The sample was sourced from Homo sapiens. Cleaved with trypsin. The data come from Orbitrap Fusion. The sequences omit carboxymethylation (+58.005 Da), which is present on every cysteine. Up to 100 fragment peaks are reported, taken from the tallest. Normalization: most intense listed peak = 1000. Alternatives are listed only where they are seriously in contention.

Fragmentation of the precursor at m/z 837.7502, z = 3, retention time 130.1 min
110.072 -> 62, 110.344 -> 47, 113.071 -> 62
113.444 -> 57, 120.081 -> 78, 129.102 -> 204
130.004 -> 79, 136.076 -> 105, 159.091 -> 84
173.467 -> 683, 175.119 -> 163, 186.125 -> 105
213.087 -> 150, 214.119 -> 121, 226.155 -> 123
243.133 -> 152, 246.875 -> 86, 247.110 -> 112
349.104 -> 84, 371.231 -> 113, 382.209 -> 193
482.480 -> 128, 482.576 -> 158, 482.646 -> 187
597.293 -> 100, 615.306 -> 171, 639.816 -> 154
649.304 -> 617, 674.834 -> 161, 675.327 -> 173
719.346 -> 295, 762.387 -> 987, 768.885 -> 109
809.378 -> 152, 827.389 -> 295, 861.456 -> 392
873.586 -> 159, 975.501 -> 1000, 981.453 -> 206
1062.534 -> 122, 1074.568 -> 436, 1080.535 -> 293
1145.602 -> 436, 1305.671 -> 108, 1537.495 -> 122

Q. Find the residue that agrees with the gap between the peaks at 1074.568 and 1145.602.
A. gap=71.034; residue=alanine (A); residue mass=71.037

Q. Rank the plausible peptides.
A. EKLEDPDPGVQSAAVNVICELAR
Certainty: 99%

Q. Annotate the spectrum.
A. y1 +R (175.119), y5 (649.304), y6 +I (762.387), y7 +V (861.456), y8 +N (975.501), y9 +V (1074.568), y10 +A (1145.602), b3 +EKL (371.231), b5 +ED (615.306), b7 +PD (827.389), b9 +PG (981.453), b10 +V (1080.535), b14(2+) (719.346), b15(2+) +V (768.885), b5-H2O (597.293), b7-H2O (809.378), b10-H2O (1062.534), b13-H2O(2+) (674.834), b13-NH3(2+) (675.327), internal VN-CO (186.125), internal DP (213.087), internal VN (214.119), internal LE (243.133), internal PGVQ (382.209)

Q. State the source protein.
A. AP-3 complex subunit delta-1 (AP3D1, O14617), residues 190 to 212.